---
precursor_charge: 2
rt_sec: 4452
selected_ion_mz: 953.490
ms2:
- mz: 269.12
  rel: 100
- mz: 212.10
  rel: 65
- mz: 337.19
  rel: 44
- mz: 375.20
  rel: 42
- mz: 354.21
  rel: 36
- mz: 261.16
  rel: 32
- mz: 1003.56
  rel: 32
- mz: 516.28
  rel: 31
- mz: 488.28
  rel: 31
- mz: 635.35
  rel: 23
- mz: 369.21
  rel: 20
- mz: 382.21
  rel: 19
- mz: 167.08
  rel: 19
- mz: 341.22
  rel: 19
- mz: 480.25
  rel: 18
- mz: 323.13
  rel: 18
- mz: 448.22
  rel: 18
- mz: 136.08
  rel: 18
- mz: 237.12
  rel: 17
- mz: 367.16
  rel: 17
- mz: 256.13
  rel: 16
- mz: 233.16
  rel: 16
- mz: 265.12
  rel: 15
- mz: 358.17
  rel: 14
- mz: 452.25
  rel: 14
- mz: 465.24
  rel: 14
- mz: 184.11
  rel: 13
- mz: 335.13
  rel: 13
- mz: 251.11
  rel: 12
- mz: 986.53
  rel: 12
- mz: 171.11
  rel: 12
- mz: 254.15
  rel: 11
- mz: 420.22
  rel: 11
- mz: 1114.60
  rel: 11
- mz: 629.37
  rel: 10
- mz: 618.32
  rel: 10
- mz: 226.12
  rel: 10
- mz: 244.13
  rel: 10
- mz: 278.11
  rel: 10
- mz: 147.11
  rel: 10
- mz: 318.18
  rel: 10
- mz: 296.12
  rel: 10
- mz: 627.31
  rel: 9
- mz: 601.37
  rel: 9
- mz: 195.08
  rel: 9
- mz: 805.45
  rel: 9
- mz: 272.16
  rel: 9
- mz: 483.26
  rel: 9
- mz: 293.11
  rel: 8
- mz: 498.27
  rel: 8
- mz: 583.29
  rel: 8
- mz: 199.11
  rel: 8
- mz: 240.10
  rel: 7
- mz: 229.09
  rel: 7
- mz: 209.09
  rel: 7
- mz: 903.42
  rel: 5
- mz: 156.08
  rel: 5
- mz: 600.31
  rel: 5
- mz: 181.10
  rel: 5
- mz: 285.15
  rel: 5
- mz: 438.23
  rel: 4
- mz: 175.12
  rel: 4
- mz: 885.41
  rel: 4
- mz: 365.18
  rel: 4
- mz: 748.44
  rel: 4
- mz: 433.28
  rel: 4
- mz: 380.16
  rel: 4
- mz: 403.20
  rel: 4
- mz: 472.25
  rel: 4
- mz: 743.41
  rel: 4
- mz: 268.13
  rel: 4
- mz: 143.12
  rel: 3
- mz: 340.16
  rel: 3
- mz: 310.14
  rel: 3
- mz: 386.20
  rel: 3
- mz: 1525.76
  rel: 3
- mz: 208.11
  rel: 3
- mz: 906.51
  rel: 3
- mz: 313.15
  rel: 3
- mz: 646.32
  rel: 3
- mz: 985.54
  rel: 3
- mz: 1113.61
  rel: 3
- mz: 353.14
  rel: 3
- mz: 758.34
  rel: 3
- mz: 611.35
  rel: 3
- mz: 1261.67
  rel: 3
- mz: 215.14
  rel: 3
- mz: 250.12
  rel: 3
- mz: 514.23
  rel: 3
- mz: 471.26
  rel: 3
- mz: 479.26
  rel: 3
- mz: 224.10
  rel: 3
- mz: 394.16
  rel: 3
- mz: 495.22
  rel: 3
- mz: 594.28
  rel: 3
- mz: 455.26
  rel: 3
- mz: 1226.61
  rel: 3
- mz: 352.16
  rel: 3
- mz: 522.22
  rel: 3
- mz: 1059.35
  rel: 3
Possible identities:
  PNGLTYEQPTGLFINNK [0.99]
Theoretical neutral mass: 1904.9632 Da
Protein's organism: Saccharomyces cerevisiae
Precursor neutral mass: 1904.965 Da
Peptide ends: one end was not made by the enzyme
Fragment ions:
147.11  y1
261.16  y2
375.20  y3
488.28  y4
635.35  y5
748.44  y6
805.45  y7
906.51  y8
1003.56  y9
212.10  b2
269.12  b3
382.21  b4
483.26  b5
646.32  b6
903.42  b8
244.13  y2-NH3
358.17  y3-NH3
471.26  y4-NH3
618.32  y5-NH3
985.54  y9-H2O
986.53  y9-NH3
1113.61  y10-H2O
1114.60  y10-NH3
195.08  b2-NH3
251.11  b3-H2O
365.18  b4-NH3
465.24  b5-H2O
758.34  b7-NH3
885.41  b8-H2O
184.11  a2
354.21  a4
455.26  a5
143.12  internal GL-CO
171.11  internal GL
181.10  internal PT-H2O
199.11  internal PT
215.14  internal LT
226.12  internal QP
229.09  internal NN
237.12  internal TY-CO
254.15  internal GLT-H2O
256.13  internal PTG
265.12  internal TY
272.16  internal GLT
285.15  internal NGL
293.11  internal YE
318.18  internal GLF
369.21  internal PTGL
386.20  internal NGLT
394.16  internal TYE
516.28  internal PTGLF
522.22  internal TYEQ
629.37  internal PTGLFI
136.08  imm(Y)

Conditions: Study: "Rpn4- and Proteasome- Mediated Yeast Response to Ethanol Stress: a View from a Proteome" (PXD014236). Sample source (organism): Saccharomyces cerevisiae. Sample conditions: medium: YPD. Digest: trypsin. The peptides were measured on Q Exactive HF.